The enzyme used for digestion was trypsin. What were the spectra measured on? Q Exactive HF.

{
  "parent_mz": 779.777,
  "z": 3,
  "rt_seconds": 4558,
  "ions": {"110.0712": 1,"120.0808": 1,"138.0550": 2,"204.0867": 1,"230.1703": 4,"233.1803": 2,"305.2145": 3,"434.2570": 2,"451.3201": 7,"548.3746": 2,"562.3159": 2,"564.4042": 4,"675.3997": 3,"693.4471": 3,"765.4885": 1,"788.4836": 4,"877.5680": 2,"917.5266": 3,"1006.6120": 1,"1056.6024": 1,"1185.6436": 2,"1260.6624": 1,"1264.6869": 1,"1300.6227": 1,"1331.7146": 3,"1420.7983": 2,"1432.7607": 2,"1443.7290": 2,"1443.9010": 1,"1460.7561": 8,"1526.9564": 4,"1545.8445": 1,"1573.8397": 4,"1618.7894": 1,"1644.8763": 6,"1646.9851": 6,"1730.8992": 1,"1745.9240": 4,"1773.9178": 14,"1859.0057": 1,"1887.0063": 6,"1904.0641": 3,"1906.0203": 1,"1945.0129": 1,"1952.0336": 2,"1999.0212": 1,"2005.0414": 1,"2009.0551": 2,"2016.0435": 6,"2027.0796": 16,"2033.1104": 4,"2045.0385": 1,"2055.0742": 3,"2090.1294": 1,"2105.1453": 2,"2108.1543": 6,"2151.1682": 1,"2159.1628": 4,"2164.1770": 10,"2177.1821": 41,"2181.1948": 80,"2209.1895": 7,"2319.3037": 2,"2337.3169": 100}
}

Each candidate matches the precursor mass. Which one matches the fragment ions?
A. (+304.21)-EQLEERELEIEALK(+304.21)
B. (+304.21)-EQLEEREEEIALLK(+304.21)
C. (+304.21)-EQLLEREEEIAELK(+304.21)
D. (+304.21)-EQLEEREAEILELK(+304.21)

Option C: (+304.21)-EQLLEREEEIAELK(+304.21). Matches among the b and y ions: 13 for A, 8 for B, 19 for C and 10 for D.

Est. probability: 0.99
Ions assigned: intact tag at 305.21, b1 at 434.26, y1 at 451.32, b2 at 562.32, y2 at 564.40, b3 at 675.40, y3 at 693.45, b4 at 788.48, y5 at 877.57, b5 at 917.53, y6 at 1006.61, b6-NH3 at 1056.60, b7-NH3 at 1185.64, y8 at 1264.69, b8 at 1331.71, y9 at 1420.80, a9 at 1432.76, b9-NH3 at 1443.73, b9 at 1460.76, a10 at 1545.84, b10 at 1573.84, b11 at 1644.88, a12 at 1745.92, b12 at 1773.92, a13 at 1859.01, b13 at 1887.01, y13 at 1904.06, p at 2337.32